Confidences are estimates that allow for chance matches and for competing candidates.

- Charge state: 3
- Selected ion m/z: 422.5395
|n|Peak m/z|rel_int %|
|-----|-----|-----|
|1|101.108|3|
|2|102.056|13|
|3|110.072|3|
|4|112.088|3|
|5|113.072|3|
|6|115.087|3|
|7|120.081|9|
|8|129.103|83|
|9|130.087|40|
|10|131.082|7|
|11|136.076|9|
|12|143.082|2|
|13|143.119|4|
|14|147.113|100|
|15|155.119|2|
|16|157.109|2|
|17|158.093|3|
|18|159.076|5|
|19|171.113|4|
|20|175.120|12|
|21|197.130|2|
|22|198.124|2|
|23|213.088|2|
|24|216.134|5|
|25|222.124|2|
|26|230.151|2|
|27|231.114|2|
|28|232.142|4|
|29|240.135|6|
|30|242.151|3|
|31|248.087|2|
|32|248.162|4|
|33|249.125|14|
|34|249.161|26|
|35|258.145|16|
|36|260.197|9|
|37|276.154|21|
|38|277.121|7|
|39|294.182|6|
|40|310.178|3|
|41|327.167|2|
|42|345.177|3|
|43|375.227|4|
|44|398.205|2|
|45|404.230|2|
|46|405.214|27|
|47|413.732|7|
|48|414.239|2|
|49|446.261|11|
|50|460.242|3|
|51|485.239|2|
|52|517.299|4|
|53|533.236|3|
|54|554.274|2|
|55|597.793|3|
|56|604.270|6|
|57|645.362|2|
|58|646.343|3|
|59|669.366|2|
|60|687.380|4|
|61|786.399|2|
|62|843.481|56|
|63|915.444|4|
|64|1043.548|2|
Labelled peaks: 147.11 y1 | 276.15 y2 | 375.23 y3 | 446.26 y4 | 517.30 y5 | 646.34 y6 | 554.27 y10++ | 597.79 y11++ | 159.08 b2 | 129.10 y1-H2O | 130.09 y1-NH3 | 258.15 y2-H2O | 786.40 y8-CH4SO | 915.44 y9-CH4SO | 398.21 b4-H2O | 131.08 a2 | 242.15 int AAV | 327.17 int SKE-H2O | 345.18 int SKE | 101.11 imm K | 102.06 imm E
Proposed peptide: ASKEGM(+15.99)EAAVEK
Confidence: very strong
Alternative assignments: none close
Mods: oxidation on M6 | Elemental formula: C51H88N14O21S | Calculated monoisotopic mass: 1264.5969 Da | Precursor mass error: -0.2 ppm | Share of listed intensity explained: 55% | Backbone bonds with an ion: 8 of 11 | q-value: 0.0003 | Order taken from the database: K3-M6

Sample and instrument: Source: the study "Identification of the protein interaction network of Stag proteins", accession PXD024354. Biological source: Homo sapiens. Sample details: strain: HCT116 RAD21-mAID-mClover OsTIR1; material: chromatin-bound protein immunoprecipitate. Cleaved with trypsin. Recorded on Q Exactive. Multiply charged fragments may be listed at their singly charged m/z, since the data were charge-deconvoluted.